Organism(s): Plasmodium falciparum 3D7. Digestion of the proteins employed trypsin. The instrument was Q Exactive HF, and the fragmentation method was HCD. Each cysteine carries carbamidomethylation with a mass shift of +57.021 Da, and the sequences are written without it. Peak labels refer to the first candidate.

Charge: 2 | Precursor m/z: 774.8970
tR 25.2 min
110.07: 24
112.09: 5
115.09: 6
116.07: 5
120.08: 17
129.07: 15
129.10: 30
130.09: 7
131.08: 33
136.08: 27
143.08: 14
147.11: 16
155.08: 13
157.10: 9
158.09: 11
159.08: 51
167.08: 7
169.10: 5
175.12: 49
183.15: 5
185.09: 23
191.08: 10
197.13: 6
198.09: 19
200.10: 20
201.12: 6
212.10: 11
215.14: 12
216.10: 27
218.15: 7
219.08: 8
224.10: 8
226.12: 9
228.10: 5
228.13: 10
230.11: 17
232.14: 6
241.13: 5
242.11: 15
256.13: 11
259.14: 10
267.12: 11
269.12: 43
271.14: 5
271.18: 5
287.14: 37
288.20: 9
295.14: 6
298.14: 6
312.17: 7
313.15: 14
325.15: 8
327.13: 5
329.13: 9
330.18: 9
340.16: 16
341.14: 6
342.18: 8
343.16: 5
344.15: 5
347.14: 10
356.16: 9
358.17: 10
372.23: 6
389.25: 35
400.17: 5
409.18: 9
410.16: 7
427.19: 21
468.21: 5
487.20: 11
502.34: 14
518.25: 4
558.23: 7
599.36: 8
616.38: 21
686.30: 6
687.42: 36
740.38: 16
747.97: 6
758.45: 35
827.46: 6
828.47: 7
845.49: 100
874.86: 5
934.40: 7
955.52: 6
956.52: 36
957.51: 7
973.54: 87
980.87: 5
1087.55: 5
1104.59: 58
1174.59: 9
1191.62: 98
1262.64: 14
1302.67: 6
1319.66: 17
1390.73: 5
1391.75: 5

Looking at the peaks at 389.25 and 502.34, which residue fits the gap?
The interval measures 113.09 and matches leucine or isoleucine (L/I), residue mass 113.08.

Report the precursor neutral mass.
Using (m/z − 1.00728) × 2, the mass is 1547.779 Da.

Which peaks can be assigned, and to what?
{"175.12": "y1", "288.20": "y2", "389.25": "y3", "502.34": "y4", "616.38": "y5", "687.42": "y6", "758.45": "y7", "845.49": "y8", "973.54": "y9", "1104.59": "y10", "1191.62": "y11", "1262.64": "y12", "1319.66": "y13", "159.08": "b2", "230.11": "b3", "287.14": "b4", "358.17": "b5", "158.09": "y1-NH3", "271.18": "y2-NH3", "372.23": "y3-NH3", "599.36": "y5-NH3", "828.47": "y8-NH3", "956.52": "y9-NH3", "1087.55": "y10-NH3", "1174.59": "y11-NH3", "212.10": "b3-H2O", "269.12": "b4-H2O", "340.16": "b5-H2O", "427.19": "b6-H2O", "558.23": "b7-H2O", "686.30": "b8-H2O", "131.08": "a2", "259.14": "a4", "330.18": "a5", "115.09": "int. AA-CO", "129.07": "int. AG", "143.08": "int. AA", "191.08": "int. SM-CO", "197.13": "int. IT-H2O", "198.09": "int. QS-H2O", "200.10": "int. AAG", "215.14": "int. IT", "216.10": "int. QS", "219.08": "int. SM", "228.13": "int. NI", "271.14": "int. AAGA", "329.13": "int. SMQ-H2O", "347.14": "int. SMQ", "112.09": "imm. R-NH3"}

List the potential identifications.
SAAGASMQSAANITLR
Confidence: high
Runners-up: none found

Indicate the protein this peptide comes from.
Pyruvate kinase (PF3D7_0626800, C6KTA4), residues 9 to 24.

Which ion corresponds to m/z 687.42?
Peak m/z 687.42 -> y6: the last 6 residues (ANITLR), charge 1+.

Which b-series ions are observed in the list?
b2, b3, b4 and b5.

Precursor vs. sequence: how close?
By calculation the m/z is 774.8936, which means an error of +4.4 ppm.